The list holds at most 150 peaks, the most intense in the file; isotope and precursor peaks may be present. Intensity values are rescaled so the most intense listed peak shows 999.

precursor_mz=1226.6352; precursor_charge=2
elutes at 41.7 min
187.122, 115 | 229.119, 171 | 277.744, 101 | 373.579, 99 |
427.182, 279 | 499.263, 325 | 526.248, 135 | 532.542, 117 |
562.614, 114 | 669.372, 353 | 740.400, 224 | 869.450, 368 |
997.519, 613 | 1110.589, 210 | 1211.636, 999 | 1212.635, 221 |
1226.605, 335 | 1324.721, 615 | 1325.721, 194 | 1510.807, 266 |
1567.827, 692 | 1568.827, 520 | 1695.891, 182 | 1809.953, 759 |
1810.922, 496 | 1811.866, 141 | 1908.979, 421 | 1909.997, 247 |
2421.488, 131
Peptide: VEESVVNQGWITLQEAGINLD[Dehydrated]R 0.80
Assignments: b2 229.119, b4-H2O 427.182, y4 499.263, b5-H2O 526.248, y6 669.372, y7 740.400, y8 869.450, y9 997.519, y10 1110.589, y11 1211.636, y11 M+1 1212.635, y12 1324.721, y12 M+1 1325.721, y13 1510.807, y14 1567.827, y14 M+1 1568.827, y15 1695.891, y16 1809.953, y17 1908.979, y17 M+1 1909.997

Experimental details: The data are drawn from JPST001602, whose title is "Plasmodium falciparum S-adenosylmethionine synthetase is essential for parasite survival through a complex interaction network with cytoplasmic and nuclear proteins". For digestion, trypsin was used. Fragment ions were generated by HCD.